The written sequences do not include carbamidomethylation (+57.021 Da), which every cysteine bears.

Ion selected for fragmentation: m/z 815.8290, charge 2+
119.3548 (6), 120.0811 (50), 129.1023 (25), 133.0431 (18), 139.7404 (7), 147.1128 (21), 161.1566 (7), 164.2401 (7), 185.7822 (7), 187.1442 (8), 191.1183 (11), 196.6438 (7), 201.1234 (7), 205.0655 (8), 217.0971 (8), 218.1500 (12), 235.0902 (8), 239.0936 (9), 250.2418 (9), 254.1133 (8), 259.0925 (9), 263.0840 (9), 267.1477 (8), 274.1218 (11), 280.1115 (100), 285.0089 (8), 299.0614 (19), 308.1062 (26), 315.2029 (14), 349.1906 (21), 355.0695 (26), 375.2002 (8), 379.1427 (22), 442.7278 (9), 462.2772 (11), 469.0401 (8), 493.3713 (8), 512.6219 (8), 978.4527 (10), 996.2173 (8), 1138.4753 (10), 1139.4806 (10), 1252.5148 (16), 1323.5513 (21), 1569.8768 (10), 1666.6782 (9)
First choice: CFANCEEEELMAK (99%)
Modifications: only the fixed ones
Chemical formula: C66H103N17O25S3
Calculated mass: 1629.6473 Da
Explained intensity: 59%
Bond coverage: 8 of 12
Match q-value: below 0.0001
From protein: Retinol dehydrogenase 14b (rdh14b, A0A8C4IAB2)
Location: 289-301
Protein's organism: Dicentrarchus labrax
Precursor neutral mass: 1629.643 Da
Order not shown by the fragments: C1-F2
Peak identities: 147.11 [y1+]; 218.15 [y2+]; 349.19 [y3+]; 462.28 [y4+]; 978.45 [y8+]; 1138.48 [y9+]; 1252.51 [y10+]; 1323.55 [y11+]; 308.11 [b2+]; 379.14 [b3+]; 129.10 [y1-H2O+]; 201.12 [y2-NH3+]; 133.04 [a1+]; 280.11 [a2+]; 259.09 [EE internal]; 120.08 [imm F]; 1139.48 [y9+ iso1]

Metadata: This sample is of Dicentrarchus labrax origin. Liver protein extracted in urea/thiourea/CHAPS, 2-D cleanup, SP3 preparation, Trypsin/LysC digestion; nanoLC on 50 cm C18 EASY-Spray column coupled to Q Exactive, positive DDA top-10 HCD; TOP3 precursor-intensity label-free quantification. Experimental condition: material: liver; time: 85 days of feeding. Proteolytic enzyme: trypsin. The mass spectrometer used for acquisition was Q Exactive.